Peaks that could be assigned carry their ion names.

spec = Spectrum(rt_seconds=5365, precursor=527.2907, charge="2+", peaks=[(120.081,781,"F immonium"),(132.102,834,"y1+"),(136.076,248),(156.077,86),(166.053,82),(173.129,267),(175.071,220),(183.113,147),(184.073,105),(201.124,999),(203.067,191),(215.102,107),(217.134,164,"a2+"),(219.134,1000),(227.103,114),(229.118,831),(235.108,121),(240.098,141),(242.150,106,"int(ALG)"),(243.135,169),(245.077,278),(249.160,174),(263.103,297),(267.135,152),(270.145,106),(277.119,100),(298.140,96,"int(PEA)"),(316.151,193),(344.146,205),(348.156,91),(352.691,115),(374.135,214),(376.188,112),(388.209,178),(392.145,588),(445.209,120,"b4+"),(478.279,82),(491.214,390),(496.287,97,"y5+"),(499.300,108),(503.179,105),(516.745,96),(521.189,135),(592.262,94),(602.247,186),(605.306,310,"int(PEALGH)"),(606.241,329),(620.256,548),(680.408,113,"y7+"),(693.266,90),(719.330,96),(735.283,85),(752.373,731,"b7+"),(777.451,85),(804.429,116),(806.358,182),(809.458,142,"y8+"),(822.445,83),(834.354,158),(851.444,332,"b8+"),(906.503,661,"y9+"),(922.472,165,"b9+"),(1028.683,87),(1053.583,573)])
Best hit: FPEALGHVAL
Posterior probability: 0.99
PTMs: none | Molecular formula: C50H76N12O13 | Error: +1.3 ppm | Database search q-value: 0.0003 | Source protein: Membrane-associated phosphatidylinositol transfer protein 1 (PITPNM1, O00562) | Protein positions: 468-477 | Species: Homo sapiens | Neutral mass: 1052.567 Da
Apparently also in the isolation window: VEFDEVDSL, charge 2, m/z 526.74; its peaks: y2+ 219.134, b2+ 229.118, b3+ 376.188, b4+ 491.214, b5+ 620.256, b6+ 719.330, b7+ 834.354

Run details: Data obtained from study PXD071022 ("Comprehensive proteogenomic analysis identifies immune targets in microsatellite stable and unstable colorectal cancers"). Biological source: Homo sapiens. The sample: material: primary tumor tissue (large intestine); clinical group: colorectal adenocarcinoma; extract: HLA class I peptides (W6/32 immunoprecipitation). Keep in mind that nobody digested this sample with a protease before measuring it. The peptides were measured on Orbitrap Ascend.